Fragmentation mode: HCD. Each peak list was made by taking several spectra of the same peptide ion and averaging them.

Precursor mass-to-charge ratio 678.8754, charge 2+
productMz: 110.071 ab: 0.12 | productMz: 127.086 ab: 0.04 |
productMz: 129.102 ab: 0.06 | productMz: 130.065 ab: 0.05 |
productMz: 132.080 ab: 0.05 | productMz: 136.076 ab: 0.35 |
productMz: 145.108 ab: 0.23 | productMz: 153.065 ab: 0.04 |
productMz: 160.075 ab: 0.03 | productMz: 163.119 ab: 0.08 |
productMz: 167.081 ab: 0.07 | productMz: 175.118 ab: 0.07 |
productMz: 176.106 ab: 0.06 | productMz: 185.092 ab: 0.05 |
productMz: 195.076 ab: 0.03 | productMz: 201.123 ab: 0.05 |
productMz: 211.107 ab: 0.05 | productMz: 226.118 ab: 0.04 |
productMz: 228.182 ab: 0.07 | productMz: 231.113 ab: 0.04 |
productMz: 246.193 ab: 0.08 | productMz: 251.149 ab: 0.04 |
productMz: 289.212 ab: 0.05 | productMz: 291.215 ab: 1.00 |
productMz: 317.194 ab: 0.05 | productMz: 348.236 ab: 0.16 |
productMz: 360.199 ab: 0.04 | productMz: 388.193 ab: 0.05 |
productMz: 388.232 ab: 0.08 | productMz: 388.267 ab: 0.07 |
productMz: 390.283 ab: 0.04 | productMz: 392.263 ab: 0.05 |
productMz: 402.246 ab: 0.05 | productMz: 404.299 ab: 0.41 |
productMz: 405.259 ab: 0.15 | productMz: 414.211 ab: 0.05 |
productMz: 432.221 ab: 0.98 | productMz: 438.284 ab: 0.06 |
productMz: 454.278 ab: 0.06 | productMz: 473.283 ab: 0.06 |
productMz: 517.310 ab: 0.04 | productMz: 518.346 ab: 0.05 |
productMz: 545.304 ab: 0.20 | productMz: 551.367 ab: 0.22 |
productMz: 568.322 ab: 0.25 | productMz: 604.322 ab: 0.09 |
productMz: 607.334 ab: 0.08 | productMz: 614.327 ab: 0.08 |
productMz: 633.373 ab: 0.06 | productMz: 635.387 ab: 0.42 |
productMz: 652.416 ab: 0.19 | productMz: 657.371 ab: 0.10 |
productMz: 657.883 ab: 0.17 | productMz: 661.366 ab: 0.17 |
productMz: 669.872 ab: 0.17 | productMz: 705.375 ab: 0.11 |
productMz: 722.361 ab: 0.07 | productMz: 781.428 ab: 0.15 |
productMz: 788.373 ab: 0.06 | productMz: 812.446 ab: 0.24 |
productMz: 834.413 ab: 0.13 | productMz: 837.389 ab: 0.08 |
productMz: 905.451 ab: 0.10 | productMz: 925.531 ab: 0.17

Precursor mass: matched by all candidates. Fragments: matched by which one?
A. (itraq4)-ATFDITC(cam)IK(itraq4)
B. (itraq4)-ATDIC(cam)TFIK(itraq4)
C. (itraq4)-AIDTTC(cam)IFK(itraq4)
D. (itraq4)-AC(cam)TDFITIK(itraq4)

B, (itraq4)-ATDIC(cam)TFIK(itraq4). Ion types: b and y; matched: 3 for A, 9 for B, 5 for C and 2 for D.

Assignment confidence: 0.99
Fragment assignments: 291.215 = y1, 404.299 = y2, 551.367 = y3, 652.416 = y4, 812.446 = y5, 925.531 = y6, 317.194 = b2, 432.221 = b3, 545.304 = b4, 635.387 = y4-NH3, 414.211 = b3-H2O, 788.373 = b6-H2O, 517.310 = a4, 669.872 = precursor-H2O++, 145.108 = cleaved tag